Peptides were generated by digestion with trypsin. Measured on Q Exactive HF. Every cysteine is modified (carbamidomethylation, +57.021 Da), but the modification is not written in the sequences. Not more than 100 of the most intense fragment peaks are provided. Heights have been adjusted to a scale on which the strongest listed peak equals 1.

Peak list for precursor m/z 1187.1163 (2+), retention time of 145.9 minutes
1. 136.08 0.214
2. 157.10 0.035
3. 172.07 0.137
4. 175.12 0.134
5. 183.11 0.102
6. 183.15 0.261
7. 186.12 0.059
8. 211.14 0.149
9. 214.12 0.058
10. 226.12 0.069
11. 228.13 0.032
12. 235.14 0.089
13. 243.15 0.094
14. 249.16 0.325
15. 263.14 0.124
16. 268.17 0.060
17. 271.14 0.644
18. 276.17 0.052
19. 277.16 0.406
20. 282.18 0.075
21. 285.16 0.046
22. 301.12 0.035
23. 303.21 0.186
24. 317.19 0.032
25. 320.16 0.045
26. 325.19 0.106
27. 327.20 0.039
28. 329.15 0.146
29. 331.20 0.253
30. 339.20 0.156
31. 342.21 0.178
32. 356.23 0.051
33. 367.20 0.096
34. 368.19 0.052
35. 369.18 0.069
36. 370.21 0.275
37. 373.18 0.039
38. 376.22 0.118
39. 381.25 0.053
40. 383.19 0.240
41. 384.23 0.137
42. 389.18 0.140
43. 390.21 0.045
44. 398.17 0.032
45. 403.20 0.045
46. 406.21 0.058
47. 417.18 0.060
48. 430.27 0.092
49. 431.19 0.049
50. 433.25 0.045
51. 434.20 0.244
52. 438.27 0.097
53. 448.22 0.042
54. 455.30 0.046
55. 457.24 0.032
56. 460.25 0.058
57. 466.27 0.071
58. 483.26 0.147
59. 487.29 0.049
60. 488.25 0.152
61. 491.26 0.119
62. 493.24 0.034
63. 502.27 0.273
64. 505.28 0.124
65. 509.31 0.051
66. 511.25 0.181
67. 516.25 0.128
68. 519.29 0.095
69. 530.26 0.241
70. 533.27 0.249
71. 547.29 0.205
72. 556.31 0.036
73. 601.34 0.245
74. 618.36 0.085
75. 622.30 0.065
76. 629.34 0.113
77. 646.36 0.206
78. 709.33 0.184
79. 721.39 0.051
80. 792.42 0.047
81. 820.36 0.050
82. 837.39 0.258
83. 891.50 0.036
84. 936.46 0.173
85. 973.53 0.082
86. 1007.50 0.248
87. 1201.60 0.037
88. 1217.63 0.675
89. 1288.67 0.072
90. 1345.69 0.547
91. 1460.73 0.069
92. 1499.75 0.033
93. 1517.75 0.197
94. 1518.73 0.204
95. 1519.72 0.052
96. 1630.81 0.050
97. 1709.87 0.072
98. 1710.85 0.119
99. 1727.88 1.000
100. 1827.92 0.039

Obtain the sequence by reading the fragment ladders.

The neutral mass calculated from the precursor m/z 1187.1163 and charge 2+ is 2372.218 Da.

y fragments, read from the C-terminus, starting with one water and one proton (19.018):
y1 175.12: +156.10 = R
y2 276.17: +101.05 = T
y3 390.21: +114.04 = N
y4 491.26: +101.05 = T
y5 622.30: +131.04 = M
y6 709.33: +87.03 = S
y7 837.39: +128.06 = Q
y8 936.46: +99.07 = V
y9 1007.50: +71.04 = A
y11 1217.63: +210.13 = tentatively L/I + P, order unknown
y12 1288.67: +71.04 = A
y13 1345.69: +57.02 = G
y14 1460.73: +115.04 = D
y15 1517.75: +57.02 = G
y16 1630.81: +113.06 = L/I
y17 1727.88: +97.07 = P
Remainder from the last y ion to MH+: 645.35 = a gap, not read here

Here is the b series, read from the N-terminus and starting from a proton (1.007):
b2 277.16: +276.15 = tentatively L/I + Y, order unknown
b3 376.22: +99.06 = V
b4 433.25: +57.03 = G
b5 547.29: +114.04 = N
b6 646.36: +99.07 = V

Putting the steps together: {276.15}VGNVPLGDGA{210.13}AVQSMTNTR. This is not a full sequence. L = Leu or Ile.

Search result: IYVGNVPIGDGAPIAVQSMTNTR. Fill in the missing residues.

The gap of 276.15 is IY, calculated 276.147.
The gap of 210.13 is PI, calculated 210.137.
Whole peptide: calculated 2372.216 Da, measured 2372.218.

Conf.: 0.99
Fragment matches:
  136.08 Imm-Y
  157.10 VG internal
  172.07 GN internal
  175.12 y1
  183.15 PI-28 internal
  186.12 NV-28 internal
  211.14 PI internal
  214.12 NV internal
  226.12 GAP internal
  228.13 VQ internal
  235.14 YV-28 internal
  249.16 a2
  263.14 YV internal
  268.17 PIG internal
  271.14 VGN internal
  276.17 y2
  277.16 b2
  282.18 API internal
  301.12 GDGA internal
  320.16 YVG internal
  339.20 GAPI internal
  368.19 GNVP internal
  370.21 VGNV internal
  373.18 y3-17
  376.22 b3
  381.25 PIAV internal
  383.19 PIGD internal
  390.21 y3
  433.25 b4
  434.20 YVGN internal
  491.26 y4
  509.31 PIAVQ internal
  511.25 PIGDGA internal
  519.29 a5
  530.26 b5-17
  547.29 b5
  618.36 a6
  622.30 y5
  629.34 b6-17
  646.36 b6
  709.33 y6
  820.36 y7-17
  837.39 y7
  936.46 y8
  1007.50 y9
  1217.63 y11
  1288.67 y12
  1345.69 y13
  1460.73 y14
  1517.75 y15
  1630.81 y16
  1709.87 y17-18
  1710.85 y17-17
  1727.88 y17